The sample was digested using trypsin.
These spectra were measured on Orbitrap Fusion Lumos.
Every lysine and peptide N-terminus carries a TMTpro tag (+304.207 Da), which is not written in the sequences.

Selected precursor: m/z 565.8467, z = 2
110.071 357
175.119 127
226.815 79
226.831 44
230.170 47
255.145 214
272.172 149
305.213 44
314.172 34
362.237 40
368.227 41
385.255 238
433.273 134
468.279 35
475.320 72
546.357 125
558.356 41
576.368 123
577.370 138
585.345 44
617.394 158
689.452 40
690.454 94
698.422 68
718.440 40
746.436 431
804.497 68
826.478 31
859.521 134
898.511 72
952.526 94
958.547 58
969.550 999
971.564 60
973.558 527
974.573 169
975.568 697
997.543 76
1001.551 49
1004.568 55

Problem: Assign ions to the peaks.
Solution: [(175.119, "y1"), (272.172, "y2"), (385.255, "y3"), (698.422, "y6"), (433.273, "b1"), (546.357, "b2"), (617.394, "b3"), (746.436, "b4"), (859.521, "b5"), (255.145, "y2-NH3"), (368.227, "y3-NH3"), (718.440, "a4"), (314.172, "LAE internal"), (305.213, "whole tag")]

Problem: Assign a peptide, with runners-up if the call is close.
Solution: {"QLAELPR": "confident, 98%"}

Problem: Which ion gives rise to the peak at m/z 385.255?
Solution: The identity of the m/z 385.255 peak is y3: the last 3 residues (LPR), charge 1+.